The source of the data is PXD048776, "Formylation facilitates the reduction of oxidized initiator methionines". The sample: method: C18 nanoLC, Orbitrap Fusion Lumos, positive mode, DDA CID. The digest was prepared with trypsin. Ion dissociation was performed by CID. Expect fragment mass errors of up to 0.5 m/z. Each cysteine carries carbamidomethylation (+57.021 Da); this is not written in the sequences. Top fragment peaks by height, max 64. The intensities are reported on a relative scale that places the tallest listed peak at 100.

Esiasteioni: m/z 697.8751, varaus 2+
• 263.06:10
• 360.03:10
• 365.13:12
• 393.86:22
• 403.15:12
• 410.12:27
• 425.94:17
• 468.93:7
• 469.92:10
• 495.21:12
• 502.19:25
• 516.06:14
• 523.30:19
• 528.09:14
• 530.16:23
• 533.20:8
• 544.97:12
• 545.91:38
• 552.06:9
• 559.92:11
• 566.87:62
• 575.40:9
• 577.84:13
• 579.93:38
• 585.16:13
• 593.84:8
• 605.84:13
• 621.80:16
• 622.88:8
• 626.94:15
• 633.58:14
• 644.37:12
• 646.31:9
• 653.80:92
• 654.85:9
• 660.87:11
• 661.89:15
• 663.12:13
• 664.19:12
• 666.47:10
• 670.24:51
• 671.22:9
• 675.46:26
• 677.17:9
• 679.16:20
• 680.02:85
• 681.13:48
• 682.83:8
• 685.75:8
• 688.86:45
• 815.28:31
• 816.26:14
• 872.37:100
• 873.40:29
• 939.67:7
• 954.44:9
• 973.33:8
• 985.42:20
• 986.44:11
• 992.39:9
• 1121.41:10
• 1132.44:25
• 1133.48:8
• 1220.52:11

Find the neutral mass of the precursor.
A neutral mass of 1393.736 Da follows from (m/z − 1.00728) × 2.

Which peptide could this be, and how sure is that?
{"YVFLGGNQLEVR": "high"}

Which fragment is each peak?
b2	263.06
y3	403.15
b3	410.12
a4	495.21
y4	516.06
b4	523.30
y10^2	566.87
y5	644.37
precursor-18^2	688.86
y7	815.28
y7 M+1	816.26
y8	872.37
y8 M+1	873.40
y9	985.42
y9 M+1	986.44
b9	992.39
b10	1121.41
y10	1132.44
y10 M+1	1133.48
b11	1220.52

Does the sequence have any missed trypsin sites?
Zero.